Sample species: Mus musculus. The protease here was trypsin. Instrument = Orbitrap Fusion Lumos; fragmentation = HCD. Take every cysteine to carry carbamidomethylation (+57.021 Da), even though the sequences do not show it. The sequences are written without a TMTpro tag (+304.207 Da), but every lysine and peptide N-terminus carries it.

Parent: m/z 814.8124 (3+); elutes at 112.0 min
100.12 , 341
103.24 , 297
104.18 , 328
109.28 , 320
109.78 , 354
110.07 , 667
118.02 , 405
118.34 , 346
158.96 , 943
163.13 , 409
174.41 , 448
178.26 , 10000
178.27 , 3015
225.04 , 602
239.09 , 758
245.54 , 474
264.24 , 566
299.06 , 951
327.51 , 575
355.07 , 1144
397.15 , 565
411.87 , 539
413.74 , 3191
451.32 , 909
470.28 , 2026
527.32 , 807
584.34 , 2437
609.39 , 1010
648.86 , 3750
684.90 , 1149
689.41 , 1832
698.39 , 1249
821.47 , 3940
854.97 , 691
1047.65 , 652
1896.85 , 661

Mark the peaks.
110.07 H immonium; 413.74 b5^2; 451.32 y1; 470.28 b6^2; 584.34 b8^2; 609.39 y3; 648.86 b9^2; 689.41 b4; 698.39 b10^2; 821.47 y5; 1047.65 y7

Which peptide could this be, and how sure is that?
N(deam)GVIHLIDEVLIPDSAK - probable

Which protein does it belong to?
Periostin (Postn, Q62009), residues 357 to 373.

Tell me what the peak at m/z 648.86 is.
The peak at m/z 648.86 comes from b9^2, that is, the first 9 residues (NGVIHLIDE), charge 2+.

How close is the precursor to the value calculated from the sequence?
Error in ppm: +5.2 (calculated m/z 814.8082).